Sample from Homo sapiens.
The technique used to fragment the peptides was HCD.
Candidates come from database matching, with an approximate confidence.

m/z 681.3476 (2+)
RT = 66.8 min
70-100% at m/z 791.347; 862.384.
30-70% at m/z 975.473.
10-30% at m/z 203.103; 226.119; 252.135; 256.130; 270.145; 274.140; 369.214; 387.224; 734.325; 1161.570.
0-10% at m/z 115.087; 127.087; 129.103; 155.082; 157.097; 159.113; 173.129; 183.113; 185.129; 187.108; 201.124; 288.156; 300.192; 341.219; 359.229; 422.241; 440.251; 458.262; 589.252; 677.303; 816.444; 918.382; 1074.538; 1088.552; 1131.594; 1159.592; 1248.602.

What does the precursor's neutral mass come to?
First m/z − 1.00728, then × 2: 1360.681 Da.

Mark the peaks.
y2 +PS (203.103), y3 +A (274.140), y6 +SC(+57.02)R (677.303), y7 +G (734.325), y8 +G (791.347), y9 +A (862.384), y10 +L (975.473), y11 +V (1074.538), y12 +S (1161.570), y13 +S (1248.602), b2 +IS (201.124), b3 +S (288.156), b4 +V (387.224), b11 (1088.552), b12 +A (1159.592), y3-H2O (256.130), b2-H2O (183.113), b3-H2O (270.145), b4-H2O (369.214), a2 (173.129), a4 (359.229), a12 (1131.594), internal-SV-CO (159.113), internal-LA (185.129), internal-SV (187.108), internal-SVL (300.192), internal-VLAG (341.219)

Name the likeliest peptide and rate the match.
ISSVLAGGSC(+57.02)RAPS
Probability: 0.99
Other contenders: none in contention

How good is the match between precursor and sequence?
Referenced to the computed m/z of 681.3457, the error is +2.8 ppm.

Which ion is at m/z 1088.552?
m/z 1088.552 is identified as b11, representing the first 11 residues (ISSVLAGGSCR), charge 1+.

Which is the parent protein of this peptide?
Keratin, type I cytoskeletal 14 (KRT14, P02533), residues 31 to 44 (shared; other genes: 1).

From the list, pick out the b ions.
b2, b3, b4, b11 and b12.